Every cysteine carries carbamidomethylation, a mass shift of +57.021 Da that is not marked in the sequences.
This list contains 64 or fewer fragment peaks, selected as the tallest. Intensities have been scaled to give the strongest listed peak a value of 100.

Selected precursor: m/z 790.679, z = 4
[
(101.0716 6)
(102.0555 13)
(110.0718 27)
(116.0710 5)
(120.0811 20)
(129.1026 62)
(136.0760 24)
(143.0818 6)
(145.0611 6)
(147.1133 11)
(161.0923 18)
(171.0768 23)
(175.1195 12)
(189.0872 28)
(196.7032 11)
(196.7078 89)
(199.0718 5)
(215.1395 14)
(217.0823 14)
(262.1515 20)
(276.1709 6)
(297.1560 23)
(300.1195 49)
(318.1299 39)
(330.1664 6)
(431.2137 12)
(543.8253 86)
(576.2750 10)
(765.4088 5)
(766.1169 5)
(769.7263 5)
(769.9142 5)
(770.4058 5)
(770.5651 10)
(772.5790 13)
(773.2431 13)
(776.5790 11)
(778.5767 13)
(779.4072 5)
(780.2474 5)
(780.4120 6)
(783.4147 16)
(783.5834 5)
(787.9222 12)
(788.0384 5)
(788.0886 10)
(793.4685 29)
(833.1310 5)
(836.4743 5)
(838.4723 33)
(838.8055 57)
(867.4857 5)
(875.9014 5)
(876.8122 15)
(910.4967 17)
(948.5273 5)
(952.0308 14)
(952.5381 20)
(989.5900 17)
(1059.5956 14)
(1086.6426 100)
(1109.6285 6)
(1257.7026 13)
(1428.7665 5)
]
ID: TSEITDPAQVSKPTQGSAFKPPVPPRPQAK
Confidence: 90%
Molecular formula: C140H227N39O44; Monoisotopic mass: 3158.6724 Da; Share of listed intensity explained: 66%
Peaks accounted for:
[
(101.0716 6) immonium Q
(102.0555 13) immonium E
(110.0718 27) ?
(116.0710 5) ?
(120.0811 20) immonium F
(129.1026 62) y1-H2O+
(136.0760 24) ?
(143.0818 6) ?
(145.0611 6) internal GS
(147.1133 11) y1+
(161.0923 18) a2+
(171.0768 23) b2-H2O+
(175.1195 12) ?
(189.0872 28) b2+
(196.7032 11) ?
(196.7078 89) ?
(199.0718 5) internal SE-H2O
(215.1395 14) internal IT
(217.0823 14) internal SE
(262.1515 20) ?
(276.1709 6) internal FK
(297.1560 23) internal PAQ
(300.1195 49) b3-H2O+
(318.1299 39) b3+
(330.1664 6) internal SEI
(431.2137 12) b4+
(543.8253 86) y10++
(576.2750 10) ?
(765.4088 5) y29++++
(766.1169 5) ?
(769.7263 5) ?
(769.9142 5) ?
(770.4058 5) ?
(770.5651 10) ?
(772.5790 13) ?
(773.2431 13) ?
(776.5790 11) ?
(778.5767 13) ?
(779.4072 5) ?
(780.2474 5) ?
(780.4120 6) ?
(783.4147 16) ?
(783.5834 5) ?
(787.9222 12) ?
(788.0384 5) ?
(788.0886 10) ?
(793.4685 29) y7+
(833.1310 5) ?
(836.4743 5) ?
(838.4723 33) y24+++
(838.8055 57) y24+++ M+1
(867.4857 5) ?
(875.9014 5) ?
(876.8122 15) y25+++
(910.4967 17) y26+++
(948.5273 5) ?
(952.0308 14) y18++
(952.5381 20) y18++ M+1
(989.5900 17) y9+
(1059.5956 14) y20++
(1086.6426 100) y10+
(1109.6285 6) ?
(1257.7026 13) ?
(1428.7665 5) ?
]

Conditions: In terms of species, the sample is from Homo sapiens. Sample details: strain: HEK293; material: cells; fraction: 09. The peptides result from digestion with trypsin. Fragmentation = HCD.